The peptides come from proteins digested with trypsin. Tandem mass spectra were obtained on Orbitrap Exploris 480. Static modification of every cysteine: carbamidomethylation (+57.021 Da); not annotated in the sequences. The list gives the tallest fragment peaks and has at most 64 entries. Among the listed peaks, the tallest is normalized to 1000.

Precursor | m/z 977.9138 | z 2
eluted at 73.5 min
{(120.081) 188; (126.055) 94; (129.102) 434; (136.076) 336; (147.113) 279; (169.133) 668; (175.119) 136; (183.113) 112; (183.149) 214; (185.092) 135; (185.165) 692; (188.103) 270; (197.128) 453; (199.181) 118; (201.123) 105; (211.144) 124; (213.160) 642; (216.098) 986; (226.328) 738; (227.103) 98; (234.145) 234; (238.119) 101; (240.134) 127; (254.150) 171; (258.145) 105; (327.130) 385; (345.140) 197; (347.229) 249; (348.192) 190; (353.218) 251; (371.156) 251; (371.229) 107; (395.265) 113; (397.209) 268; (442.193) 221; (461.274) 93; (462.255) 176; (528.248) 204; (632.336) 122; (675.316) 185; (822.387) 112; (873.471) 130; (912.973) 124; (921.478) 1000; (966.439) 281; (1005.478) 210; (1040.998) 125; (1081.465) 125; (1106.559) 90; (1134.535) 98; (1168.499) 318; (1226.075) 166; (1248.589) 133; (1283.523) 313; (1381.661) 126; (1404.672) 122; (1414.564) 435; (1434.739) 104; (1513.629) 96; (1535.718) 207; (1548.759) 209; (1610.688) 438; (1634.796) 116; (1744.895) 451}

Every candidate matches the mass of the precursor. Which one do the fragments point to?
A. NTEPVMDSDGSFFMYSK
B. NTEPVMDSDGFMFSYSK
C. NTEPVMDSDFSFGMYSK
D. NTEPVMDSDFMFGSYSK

Answer: A

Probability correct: 0.99
Assignments: {"120.081": "imm. F", "129.102": "y1-H2O", "136.076": "imm. Y", "147.113": "y1", "188.103": "a2", "216.098": "b2", "234.145": "y2", "327.130": "b3-H2O", "345.140": "b3", "397.209": "y3", "442.193": "b4", "528.248": "y4", "675.316": "y5", "822.387": "y6", "966.439": "y8", "1081.465": "y9", "1168.499": "y10", "1283.523": "y11", "1414.564": "y12", "1513.629": "y13", "1610.688": "y14"}